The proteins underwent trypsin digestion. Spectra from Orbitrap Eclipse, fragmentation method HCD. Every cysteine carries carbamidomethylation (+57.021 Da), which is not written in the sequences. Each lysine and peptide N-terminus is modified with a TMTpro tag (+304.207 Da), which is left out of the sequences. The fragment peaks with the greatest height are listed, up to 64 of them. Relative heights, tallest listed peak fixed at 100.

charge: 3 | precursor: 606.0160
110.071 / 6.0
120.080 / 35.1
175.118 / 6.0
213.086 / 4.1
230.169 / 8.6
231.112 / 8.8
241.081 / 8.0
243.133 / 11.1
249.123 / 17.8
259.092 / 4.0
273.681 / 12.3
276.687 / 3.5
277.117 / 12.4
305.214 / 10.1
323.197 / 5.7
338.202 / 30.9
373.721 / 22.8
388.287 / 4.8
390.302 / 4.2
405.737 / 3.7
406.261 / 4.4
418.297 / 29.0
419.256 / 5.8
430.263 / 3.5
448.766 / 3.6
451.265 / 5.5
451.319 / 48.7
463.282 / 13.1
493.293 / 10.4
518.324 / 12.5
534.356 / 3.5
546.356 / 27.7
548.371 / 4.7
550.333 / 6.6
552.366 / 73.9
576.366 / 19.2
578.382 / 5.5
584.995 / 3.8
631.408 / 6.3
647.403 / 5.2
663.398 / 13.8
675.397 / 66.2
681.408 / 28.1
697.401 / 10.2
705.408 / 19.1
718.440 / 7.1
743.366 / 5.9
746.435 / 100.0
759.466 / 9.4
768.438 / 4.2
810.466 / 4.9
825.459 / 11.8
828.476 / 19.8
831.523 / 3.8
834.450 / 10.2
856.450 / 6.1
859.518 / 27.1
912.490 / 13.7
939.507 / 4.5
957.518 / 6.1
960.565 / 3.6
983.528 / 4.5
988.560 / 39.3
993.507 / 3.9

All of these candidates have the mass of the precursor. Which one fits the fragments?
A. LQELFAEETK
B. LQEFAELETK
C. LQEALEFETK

C, i.e. LQEALEFETK. b and y ions matched in the spectrum: 9 for A, 7 for B and 12 for C.

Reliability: high, 99%
Marked peaks: 120.080 -> Imm-F; 243.133 -> internal-LE; 249.123 -> internal-EF-CO; 276.687 -> y2++; 277.117 -> internal-EF; 305.214 -> intact tag; 390.302 -> a1; 405.737 -> y4-H2O++; 418.297 -> b1; 451.319 -> y1; 534.356 -> y2-H2O; 546.356 -> b2; 552.366 -> y2; 647.403 -> a3; 663.398 -> y3-H2O; 675.397 -> b3; 681.408 -> y3; 718.440 -> a4; 746.435 -> b4; 810.466 -> y4-H2O; 828.476 -> y4; 831.523 -> a5; 859.518 -> b5; 939.507 -> y5-H2O; 957.518 -> y5; 960.565 -> a6; 988.560 -> b6